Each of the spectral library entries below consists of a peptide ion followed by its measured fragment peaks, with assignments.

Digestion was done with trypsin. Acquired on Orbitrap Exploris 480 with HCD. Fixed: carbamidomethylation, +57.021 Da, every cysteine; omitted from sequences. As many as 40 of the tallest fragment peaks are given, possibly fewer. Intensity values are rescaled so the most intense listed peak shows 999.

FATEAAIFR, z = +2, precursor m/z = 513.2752
{120.081, 999} [immonium F]
{129.102, 101}
{130.087, 26}
{136.076, 162}
{147.113, 45}
{155.082, 24} [internal-AT-H2O]
{158.093, 33} [y1-NH3]
{173.093, 29} [internal-AT]
{173.129, 25}
{175.119, 144} [y1]
{191.118, 297} [a2]
{197.129, 36}
{201.124, 39}
{203.103, 78} [internal-TE-CO]
{213.087, 27} [internal-TE-H2O]
{219.113, 180} [b2]
{228.980, 60}
{231.095, 53} [internal-TE]
{233.166, 25}
{244.166, 27}
{284.125, 29}
{284.162, 47}
{302.144, 37}
{305.161, 43} [y2-NH3]
{320.160, 28} [b3]
{322.186, 49} [y2]
{395.213, 27} [y7-H2O^2]
{414.275, 25}
{430.734, 61} [y8-H2O^2]
{435.273, 59} [y3]
{504.271, 25} [parent-H2O^2]
{506.309, 159} [y4]
{565.315, 31}
{577.346, 344} [y5]
{602.327, 29}
{706.388, 193} [y6]
{715.414, 46}
{807.435, 444} [y7]
{860.466, 29} [y8-H2O]
{878.472, 143} [y8]
Confidence: 0.99

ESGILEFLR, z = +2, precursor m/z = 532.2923
{120.081, 90} [immonium F]
{126.055, 81}
{136.076, 34}
{143.118, 294} [internal-GI-CO]
{144.066, 28}
{158.093, 34} [y1-NH3]
{171.076, 119}
{171.114, 25} [internal-GI]
{175.119, 224} [y1]
{181.061, 175}
{189.087, 142} [a2]
{199.071, 125} [b2-H2O]
{199.180, 24}
{210.087, 103}
{215.140, 24} [internal-LE-CO]
{217.083, 46} [b2]
{228.098, 27}
{228.989, 33}
{233.166, 23} [internal-FL-CO]
{243.133, 98} [internal-LE]
{256.092, 86} [b3-H2O]
{258.145, 24} [internal-SGI]
{261.160, 25} [internal-FL]
{271.176, 63} [y2-NH3]
{274.103, 109} [b3]
{288.203, 69} [y2]
{323.171, 57}
{341.182, 359}
{359.192, 52}
{369.177, 109} [b4-H2O]
{390.203, 55} [internal-LEF]
{418.249, 41} [y3-NH3]
{435.271, 287} [y3]
{546.303, 43} [y4-H2O]
{564.314, 509} [y4]
{660.371, 34} [y5-NH3]
{677.398, 999} [y5]
{790.481, 67} [y6]
{847.502, 254} [y7]
{934.539, 88} [y8]
Confidence: 0.99

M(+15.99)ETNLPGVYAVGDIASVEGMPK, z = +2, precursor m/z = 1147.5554
{216.098, 87} [internal-TN]
{226.155, 60} [y2-H2O]
{244.165, 226} [y2]
{249.090, 68} [a2]
{254.149, 71} [internal-PGV]
{259.074, 76} [b2-H2O]
{277.085, 340} [b2]
{329.182, 72} [internal-TNL]
{360.122, 70} [b3-H2O]
{378.133, 131} [b3]
{432.228, 83} [y4]
{464.179, 64} [a4]
{474.164, 185} [b4-H2O]
{488.251, 101} [internal-PGVYA]
{492.175, 358} [b4]
{541.261, 189} [b5-CH4SO]
{560.239, 97}
{561.267, 110} [y5]
{577.264, 165} [a5]
{587.323, 68} [internal-PGVYAV]
{588.230, 80} [b5-NH3]
{605.259, 698} [b5]
{747.373, 108} [y7]
{759.362, 94}
{818.408, 128} [y8]
{845.431, 82} [y17^2]
{845.931, 94} [y17^2+i]
{858.403, 94} [b8]
{872.452, 60}
{931.490, 129} [y9]
{943.488, 62}
{1103.538, 326} [y11]
{1202.607, 152} [y12]
{1273.644, 196} [y13]
{1436.710, 314} [y14]
{1446.692, 82}
{1592.805, 79} [y16]
{1593.794, 84}
{1689.863, 999} [y17]
{1691.817, 373}
Confidence: 0.99

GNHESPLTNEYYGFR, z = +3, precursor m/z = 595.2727
{136.076, 111} [immonium Y]
{143.118, 999}
{143.132, 30}
{159.113, 45}
{171.113, 552}
{175.119, 113} [y1]
{199.071, 41}
{217.083, 40}
{228.980, 93}
{229.118, 41}
{256.093, 40}
{274.103, 31}
{300.155, 105}
{302.629, 33} [b6-H2O^2]
{311.633, 46} [b6^2]
{331.209, 62}
{341.183, 54}
{359.193, 33}
{369.178, 93}
{379.211, 76} [y3]
{387.188, 60}
{432.256, 89}
{438.175, 32} [b4]
{519.288, 477}
{525.207, 57} [b5]
{529.298, 29}
{542.272, 179} [y4]
{557.294, 53}
{592.316, 29}
{632.372, 500}
{705.336, 140} [y5]
{735.342, 33} [b7]
{745.457, 153}
{802.477, 359}
{834.379, 46} [y6]
{889.509, 592}
{948.426, 61} [y7]
{1000.542, 107}
{1018.552, 650}
{1049.474, 29} [y8]
Confidence: 0.99

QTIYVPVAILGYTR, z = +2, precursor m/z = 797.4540
{120.081, 37}
{136.076, 254} [immonium Y]
{140.070, 28}
{184.108, 26}
{185.092, 41}
{194.092, 31}
{197.128, 23} [internal-VP]
{202.117, 35} [a2]
{212.103, 119} [b2-H2O]
{213.085, 33} [b2-NH3]
{228.992, 41}
{230.114, 118} [b2]
{268.165, 28} [internal-PVA]
{307.177, 27}
{308.160, 45}
{325.187, 112} [b3-H2O]
{326.169, 43} [b3-NH3]
{343.197, 82} [b3]
{378.205, 24} [internal-TIY]
{381.249, 23} [internal-PVAI]
{456.318, 33}
{460.253, 25}
{461.240, 41}
{474.242, 24}
{488.250, 81} [b4-H2O]
{489.236, 55} [b4-NH3]
{496.252, 27} [y4]
{506.261, 54} [b4]
{587.318, 49} [b5-H2O]
{609.337, 37} [y5]
{722.423, 27} [y6]
{781.486, 34}
{782.479, 27}
{788.452, 30} [parent-H2O^2]
{793.457, 52} [y7]
{892.526, 23} [y8]
{989.577, 999} [y9]
{1088.646, 141} [y10]
{1251.709, 218} [y11]
{1364.791, 98} [y12]
Confidence: 0.99